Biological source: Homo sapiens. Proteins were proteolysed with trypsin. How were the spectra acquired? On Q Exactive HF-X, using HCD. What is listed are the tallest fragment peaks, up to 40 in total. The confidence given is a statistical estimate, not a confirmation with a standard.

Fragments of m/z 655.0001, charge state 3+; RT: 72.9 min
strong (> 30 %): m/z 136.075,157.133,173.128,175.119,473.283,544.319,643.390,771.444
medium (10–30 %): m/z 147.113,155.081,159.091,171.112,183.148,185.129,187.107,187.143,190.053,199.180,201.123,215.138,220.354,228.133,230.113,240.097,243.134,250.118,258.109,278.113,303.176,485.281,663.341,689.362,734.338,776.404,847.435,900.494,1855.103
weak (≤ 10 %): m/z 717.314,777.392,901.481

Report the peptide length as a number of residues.
The peptide is 17 residues long.

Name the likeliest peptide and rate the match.
NYTQNIDTLEQVAGIQR, very strong

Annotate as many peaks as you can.
- 136.075: immonium Y
- 171.112: internal VA
- 175.119: y1
- 187.143: internal TL-CO
- 215.138: internal TL
- 228.133: internal NI
- 230.113: internal TQ
- 240.097: internal EQ-H2O
- 243.134: internal LE
- 250.118: a2
- 258.109: internal EQ
- 278.113: b2
- 303.176: y2
- 473.283: y4
- 544.319: y5
- 643.390: y6
- 717.314: b6-NH3
- 734.338: b6
- 771.444: y7
- 900.494: y8

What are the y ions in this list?
y1, y2, y4, y5, y6, y7 and y8.

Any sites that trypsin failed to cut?
Zero missed sites.

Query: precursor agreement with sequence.
The error is -1.1 ppm, given a calculated m/z of 655.0008.